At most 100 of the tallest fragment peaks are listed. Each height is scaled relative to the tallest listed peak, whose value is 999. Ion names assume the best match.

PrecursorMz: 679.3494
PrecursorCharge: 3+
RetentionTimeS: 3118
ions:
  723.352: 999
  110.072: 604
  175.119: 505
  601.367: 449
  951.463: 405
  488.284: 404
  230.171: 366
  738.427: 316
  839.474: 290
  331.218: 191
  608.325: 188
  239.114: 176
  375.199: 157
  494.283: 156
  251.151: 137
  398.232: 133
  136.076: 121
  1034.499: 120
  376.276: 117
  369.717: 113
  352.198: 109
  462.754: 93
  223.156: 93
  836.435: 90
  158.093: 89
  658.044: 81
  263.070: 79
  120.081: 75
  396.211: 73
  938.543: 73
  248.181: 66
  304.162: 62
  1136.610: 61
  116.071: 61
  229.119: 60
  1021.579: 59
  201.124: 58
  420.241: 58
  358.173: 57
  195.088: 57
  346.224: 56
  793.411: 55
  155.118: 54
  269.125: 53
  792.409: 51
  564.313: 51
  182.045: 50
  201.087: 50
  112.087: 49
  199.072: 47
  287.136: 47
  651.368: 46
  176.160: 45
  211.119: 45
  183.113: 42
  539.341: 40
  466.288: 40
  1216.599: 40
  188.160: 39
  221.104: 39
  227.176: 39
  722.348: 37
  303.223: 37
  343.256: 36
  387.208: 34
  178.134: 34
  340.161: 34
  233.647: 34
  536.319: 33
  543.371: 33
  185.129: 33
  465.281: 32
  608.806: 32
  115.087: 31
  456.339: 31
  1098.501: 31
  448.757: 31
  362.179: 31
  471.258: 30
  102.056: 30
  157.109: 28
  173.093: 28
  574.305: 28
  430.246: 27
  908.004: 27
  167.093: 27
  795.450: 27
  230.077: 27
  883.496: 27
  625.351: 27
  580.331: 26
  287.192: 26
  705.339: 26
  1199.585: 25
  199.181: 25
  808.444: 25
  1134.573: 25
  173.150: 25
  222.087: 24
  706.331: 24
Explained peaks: 175.119 [y1 +R], 304.162 [y2 +E], 375.199 [y3 +A], 488.284 [y4 +L], 601.367 [y5 +L], 738.427 [y6 +H], 369.717 [y6^2], 839.474 [y7 +T], 420.241 [y7^2], 938.543 [y8 +V], 331.218 [b1 +[+229.1629]-T], 494.283 [b2 +Y], 608.325 [b3 +N], 723.352 [b4 +D], 836.435 [b5 +I], 951.463 [b6 +D], 1098.501 [b7 +M[+15.9949]], 157.109 [y1-H2O], 158.093 [y1-NH3], 287.136 [y2-NH3], 358.173 [y3-NH3], 471.258 [y4-NH3], 1021.579 [y9-CH4SO], 1136.610 [y10-CH4SO], 705.339 [b4-H2O], 706.331 [b4-NH3], 1034.499 [b7-CH4SO], 303.223 [a1], 466.288 [a2], 580.331 [a3], 808.444 [a5], 173.093 [internal-AE-CO], 183.113 [internal-VT-H2O], 185.129 [internal-LA], 199.181 [internal-LL-CO], 201.087 [internal-AE], 201.124 [internal-VT], 211.119 [internal-TH-CO], 221.104 [internal-TH-H2O], 223.156 [internal-HL-CO], 227.176 [internal-LL], 229.119 [internal-DI], 230.077 [internal-ND], 239.114 [internal-TH], 251.151 [internal-HL], 263.070 [internal-DM[+15.9949]], 352.198 [internal-THL], 465.281 [internal-THLL], 102.056 [immonium E], 110.072 [immonium H], 112.087 [immonium R-NH3], 136.076 [immonium Y], 230.171 [cleaved tag]
Suggested sequence: [+229.1629]-TYNDIDM[+15.9949]VTHLLAER (prob. 0.99)
Modifications: a TMT 6/10/11-plex tag on the N-terminus and oxidation on M7
Monoisotopic mass: 2035.0247 Da
Mass error: +0.8 ppm
Share of listed intensity explained: 78%
Backbone bonds with an ion: 14 of 14
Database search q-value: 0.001
Protein match: Trafficking protein, kinesin binding 2 (Trak2, Q6P9N8)
Residues: 108-122
Neutral mass: 2035.026 Da

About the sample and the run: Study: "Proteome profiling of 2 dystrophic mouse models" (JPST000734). Sample from Mus musculus. Conditions of this sample: strain: C57BL/6 background; material: tibialis anterior muscle; health: mixed: healthy and Duchenne muscular dystrophy models; time: 16 weeks of age; multiplexed genotypes: wild type, mdx, mdx52 (3 mice each); fraction: IEF fraction 49. The protease used was trypsin. The fragmentation method was HCD, and the measurements were made on Q Exactive.